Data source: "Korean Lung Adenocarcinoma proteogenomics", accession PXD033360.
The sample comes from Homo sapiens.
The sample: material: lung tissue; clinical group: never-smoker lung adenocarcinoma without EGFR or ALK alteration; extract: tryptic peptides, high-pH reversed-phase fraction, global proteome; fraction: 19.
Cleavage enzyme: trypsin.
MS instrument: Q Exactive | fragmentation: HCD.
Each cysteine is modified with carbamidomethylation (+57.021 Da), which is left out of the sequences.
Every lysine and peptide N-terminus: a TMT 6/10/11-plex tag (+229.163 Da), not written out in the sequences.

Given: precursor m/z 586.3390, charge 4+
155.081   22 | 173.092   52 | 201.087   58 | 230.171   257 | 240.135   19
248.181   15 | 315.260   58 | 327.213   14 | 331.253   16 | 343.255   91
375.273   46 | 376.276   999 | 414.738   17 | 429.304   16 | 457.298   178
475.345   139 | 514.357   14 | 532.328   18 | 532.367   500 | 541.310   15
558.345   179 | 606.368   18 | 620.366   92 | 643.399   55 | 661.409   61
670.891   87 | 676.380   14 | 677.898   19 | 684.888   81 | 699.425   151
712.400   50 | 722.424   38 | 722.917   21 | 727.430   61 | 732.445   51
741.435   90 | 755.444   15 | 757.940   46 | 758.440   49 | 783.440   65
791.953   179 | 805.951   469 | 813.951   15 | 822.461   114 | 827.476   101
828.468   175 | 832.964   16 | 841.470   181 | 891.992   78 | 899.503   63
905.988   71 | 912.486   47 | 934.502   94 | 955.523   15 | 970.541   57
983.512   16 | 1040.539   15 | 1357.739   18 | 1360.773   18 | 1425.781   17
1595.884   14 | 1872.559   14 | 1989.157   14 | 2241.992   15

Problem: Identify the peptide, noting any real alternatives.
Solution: LNEIEAALRELEAEGVK - firm

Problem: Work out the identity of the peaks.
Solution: y1+ at 376.276, y2+ at 475.345, y3+ at 532.367, y4+ at 661.409, y5+ at 732.445, y11++ at 722.424, y12++ at 757.940, y13++ at 822.461, b1+ at 343.255, b2+ at 457.298, b4+ at 699.425, b5+ at 828.468, b6+ at 899.503, b7+ at 970.541, b9++ at 620.366, b10++ at 684.888, b11++ at 741.435, b12++ at 805.951, b13++ at 841.470, b14++ at 905.988, b15++ at 934.502, y3-H2O+ at 514.357, y4-H2O+ at 643.399, y10-H2O++ at 677.898, y13-NH3++ at 813.951, b10-NH3++ at 676.380, b13-NH3++ at 832.964, a1+ at 315.260, a2+ at 429.304, a3+ at 558.345, internal-EA-CO at 173.092, internal-EA at 201.087, tag ion at 230.171, y12++ isotope at 758.440

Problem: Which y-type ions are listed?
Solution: y1, y2, y3, y4, y5, y11, y12 and y13.

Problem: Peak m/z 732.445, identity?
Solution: At m/z 732.445: y5+, corresponding to the last 5 residues (AEGVK), charge 1+.